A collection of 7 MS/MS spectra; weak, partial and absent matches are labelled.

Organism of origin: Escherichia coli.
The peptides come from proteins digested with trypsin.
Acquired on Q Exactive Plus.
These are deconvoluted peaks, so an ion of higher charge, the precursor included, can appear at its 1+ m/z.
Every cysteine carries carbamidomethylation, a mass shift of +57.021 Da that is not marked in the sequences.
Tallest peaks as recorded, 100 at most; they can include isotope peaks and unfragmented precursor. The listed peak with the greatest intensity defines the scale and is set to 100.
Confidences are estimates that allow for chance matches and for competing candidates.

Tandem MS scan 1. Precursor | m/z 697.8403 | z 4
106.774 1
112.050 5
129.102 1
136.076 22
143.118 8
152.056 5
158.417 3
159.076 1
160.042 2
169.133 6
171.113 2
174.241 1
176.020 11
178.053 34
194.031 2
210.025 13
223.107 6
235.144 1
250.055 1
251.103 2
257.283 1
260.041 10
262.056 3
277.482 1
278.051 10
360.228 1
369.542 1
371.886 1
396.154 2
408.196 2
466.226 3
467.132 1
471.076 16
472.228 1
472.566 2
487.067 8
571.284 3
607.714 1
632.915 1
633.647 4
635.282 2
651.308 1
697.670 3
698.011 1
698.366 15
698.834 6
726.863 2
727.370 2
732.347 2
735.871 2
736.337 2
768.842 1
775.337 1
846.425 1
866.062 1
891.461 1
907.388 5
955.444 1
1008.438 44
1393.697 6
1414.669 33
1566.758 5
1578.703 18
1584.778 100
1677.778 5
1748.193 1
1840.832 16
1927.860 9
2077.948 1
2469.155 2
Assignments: y3 = 360.228 | y5 = 635.282 | y6 = 736.337 | y8 = 907.388 | y9 = 1008.438 | b2 = 171.113 | b15++ = 735.871 | b16 = 1584.778 | y1-H2O = 129.102 | b15-H2O++ = 726.863 | b16-H2O = 1566.758 | a2 = 143.118 | b15-H2O++ isotope = 727.370
Peptide candidates: {"GIPADKISARGMGESNPVTGNTCDNVK": "fairly high, 90%"}
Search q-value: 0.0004; Observed mass: 2787.332 Da

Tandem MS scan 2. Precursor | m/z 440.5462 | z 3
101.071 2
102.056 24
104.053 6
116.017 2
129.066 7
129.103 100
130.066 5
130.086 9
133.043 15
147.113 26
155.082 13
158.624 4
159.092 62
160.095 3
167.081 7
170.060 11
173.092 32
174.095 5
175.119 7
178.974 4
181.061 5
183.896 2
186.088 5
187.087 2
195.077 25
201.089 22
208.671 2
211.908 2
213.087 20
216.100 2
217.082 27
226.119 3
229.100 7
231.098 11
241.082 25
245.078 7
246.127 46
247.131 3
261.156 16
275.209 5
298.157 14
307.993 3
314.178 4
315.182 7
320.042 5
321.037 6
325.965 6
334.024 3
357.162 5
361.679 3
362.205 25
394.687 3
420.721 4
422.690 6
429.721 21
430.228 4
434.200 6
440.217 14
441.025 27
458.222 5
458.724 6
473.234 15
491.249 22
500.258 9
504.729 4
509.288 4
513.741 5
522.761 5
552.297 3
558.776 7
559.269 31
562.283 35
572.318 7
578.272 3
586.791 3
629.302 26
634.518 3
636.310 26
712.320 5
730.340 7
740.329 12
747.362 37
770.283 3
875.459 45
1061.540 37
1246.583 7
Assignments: y1 = 147.113 | y2 = 261.156 | y3 = 362.205 | y4 = 491.249 | y4++ = 246.127 | y5 = 562.283 | y7 = 747.362 | y8 = 875.459 | y9 = 1061.540 | y1-H2O = 129.103 | y1-NH3 = 130.086 | y3-NH3++ = 173.092 | y4-H2O = 473.234 | y7-NH3 = 730.340 | y8-NH3++ = 429.721 | y9-NH3++ = 522.761 | y10-H2O++ = 586.791 | b2-H2O = 241.082 | a1 = 102.056 | a2 = 231.098 | int GQ = 186.088 | int AE = 201.089 | int TN = 216.100 | int WK = 315.182 | Q immonium = 101.071 | W immonium = 159.092 | W immonium isotope = 160.095
Peptide candidates: {"EEWKGQAETNK": "high, 99%"}
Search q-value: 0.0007; Observed mass: 1318.617 Da

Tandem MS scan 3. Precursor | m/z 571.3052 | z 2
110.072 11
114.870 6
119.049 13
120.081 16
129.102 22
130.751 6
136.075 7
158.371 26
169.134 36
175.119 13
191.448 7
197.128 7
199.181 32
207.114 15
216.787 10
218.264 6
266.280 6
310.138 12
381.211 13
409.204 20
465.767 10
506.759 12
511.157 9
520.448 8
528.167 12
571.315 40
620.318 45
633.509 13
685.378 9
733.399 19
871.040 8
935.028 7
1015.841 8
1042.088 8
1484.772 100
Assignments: y1 = 175.119 | y5 = 620.318 | y6 = 733.399 | b3 = 310.138 | b4 = 409.204 | a4 = 381.211
Peptide candidates: {"(pyro)-QTPVICLTAR": "fairly high, 90%"}
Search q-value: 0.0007; Observed mass: 1140.596 Da

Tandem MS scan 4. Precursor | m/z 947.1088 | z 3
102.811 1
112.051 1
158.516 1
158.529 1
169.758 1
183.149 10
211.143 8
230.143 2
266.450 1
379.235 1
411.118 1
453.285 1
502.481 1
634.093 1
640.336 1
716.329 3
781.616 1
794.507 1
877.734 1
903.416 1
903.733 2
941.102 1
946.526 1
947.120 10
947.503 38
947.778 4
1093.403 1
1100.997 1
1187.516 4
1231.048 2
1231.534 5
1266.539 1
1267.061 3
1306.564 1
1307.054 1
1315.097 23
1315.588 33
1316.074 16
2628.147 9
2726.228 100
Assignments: y3++ = 230.143 | y23++ = 1187.516 | y24++ = 1231.048 | y26++ = 1315.097 | y27 = 2726.228 | b2 = 211.143 | b4 = 379.235 | b7 = 640.336 | y26-NH3++ = 1306.564 | a2 = 183.149 | precursor-H2O+++ = 941.102 | y26-NH3++ isotope = 1307.054 | y26++ isotope = 1315.588
Peptide candidates: {"LPPASSSTTSGASNTSSTSQGDIMDQRR": "low, 60%"}
Observed mass: 2838.305 Da

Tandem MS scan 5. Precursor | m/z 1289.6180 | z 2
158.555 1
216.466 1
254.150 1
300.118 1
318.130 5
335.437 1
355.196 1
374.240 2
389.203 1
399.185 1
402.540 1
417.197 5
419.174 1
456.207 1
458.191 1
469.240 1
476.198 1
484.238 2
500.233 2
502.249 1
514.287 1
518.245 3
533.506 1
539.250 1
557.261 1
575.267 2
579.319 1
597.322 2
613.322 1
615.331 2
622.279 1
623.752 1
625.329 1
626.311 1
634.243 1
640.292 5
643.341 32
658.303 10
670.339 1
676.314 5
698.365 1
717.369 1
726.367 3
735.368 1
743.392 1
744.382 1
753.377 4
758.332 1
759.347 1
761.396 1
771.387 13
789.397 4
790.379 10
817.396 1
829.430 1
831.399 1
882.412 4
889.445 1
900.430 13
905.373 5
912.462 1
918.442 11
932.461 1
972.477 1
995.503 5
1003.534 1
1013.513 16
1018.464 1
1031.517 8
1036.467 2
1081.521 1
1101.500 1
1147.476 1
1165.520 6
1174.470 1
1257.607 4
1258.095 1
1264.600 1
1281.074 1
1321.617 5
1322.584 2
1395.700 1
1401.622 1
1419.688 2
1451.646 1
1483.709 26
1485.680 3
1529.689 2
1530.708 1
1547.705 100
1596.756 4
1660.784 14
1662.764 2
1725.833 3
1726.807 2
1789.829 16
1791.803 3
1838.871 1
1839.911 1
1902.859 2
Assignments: y3 = 374.240 | y6 = 643.341 | y7 = 790.379 | y8 = 889.445 | y9 = 1036.467 | y10 = 1165.520 | y11 = 1264.600 | y12 = 1321.617 | y14 = 1547.705 | y15 = 1660.784 | y16 = 1789.829 | y20++ = 1081.521 | b3 = 318.130 | b4 = 417.197 | b5 = 518.245 | b6 = 575.267 | b7 = 676.314 | b8 = 789.397 | b9 = 918.442 | b10 = 1031.517 | b12 = 1257.607 | y6-H2O = 625.329 | y6-NH3 = 626.311 | y9-CH4SO = 972.477 | y9-H2O = 1018.464 | y14-CH4SO = 1483.709 | y14-H2O = 1529.689 | y16-CH4SO = 1725.833 | b3-H2O = 300.118 | b4-H2O = 399.185 | b5-H2O = 500.233 | b6-H2O = 557.261 | b7-H2O = 658.303 | b8-H2O = 771.387 | b9-H2O = 900.430 | b10-H2O = 1013.513 | b14-H2O = 1395.700 | a4 = 389.203 | a10 = 1003.534
Peptide candidates: {"TTDVTGTIELPEGVEM(ox)VM(ox)PGDNIK": "high, 99%"}
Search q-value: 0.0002; Observed mass: 2577.221 Da

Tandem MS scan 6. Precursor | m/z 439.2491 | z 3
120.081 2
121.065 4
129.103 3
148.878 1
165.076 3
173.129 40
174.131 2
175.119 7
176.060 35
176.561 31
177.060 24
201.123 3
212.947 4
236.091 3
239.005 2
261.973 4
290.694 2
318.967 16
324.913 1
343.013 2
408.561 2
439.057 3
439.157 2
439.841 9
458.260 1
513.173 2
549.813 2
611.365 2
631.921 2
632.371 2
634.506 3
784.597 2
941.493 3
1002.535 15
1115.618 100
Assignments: y1 = 175.119 | y8 = 1002.535 | y9 = 1115.618 | b2 = 201.123 | a2 = 173.129 | a2 isotope = 174.131
Peptide candidates: {"SILSELVRQDR": "fairly high, 90%"}
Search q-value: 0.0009; Observed mass: 1314.725 Da

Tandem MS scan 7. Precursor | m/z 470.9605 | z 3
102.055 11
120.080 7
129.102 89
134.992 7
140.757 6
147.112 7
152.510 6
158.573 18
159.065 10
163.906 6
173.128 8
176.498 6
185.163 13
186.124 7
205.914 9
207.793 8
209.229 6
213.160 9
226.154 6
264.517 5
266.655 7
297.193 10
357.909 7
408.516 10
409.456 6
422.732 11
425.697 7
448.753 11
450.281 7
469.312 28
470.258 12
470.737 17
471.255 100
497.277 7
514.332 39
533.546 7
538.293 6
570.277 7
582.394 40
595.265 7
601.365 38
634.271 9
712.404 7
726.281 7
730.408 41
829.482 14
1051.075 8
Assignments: y1 = 147.112 | y5 = 514.332 | y6 = 601.365 | y7 = 730.408 | y8 = 829.482 | b2 = 186.124 | b5 = 469.312 | b6 = 582.394 | y1-H2O = 129.102 | y7-H2O = 712.404 | b3-H2O++ = 120.080 | b5-H2O++ = 226.154 | int LV-CO = 185.163 | int LV = 213.160 | int PAK = 297.193 | E immonium = 102.055
Peptide candidates: {"GKALVIVESPAKAK": "high, 99%"}
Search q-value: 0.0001; Observed mass: 1409.860 Da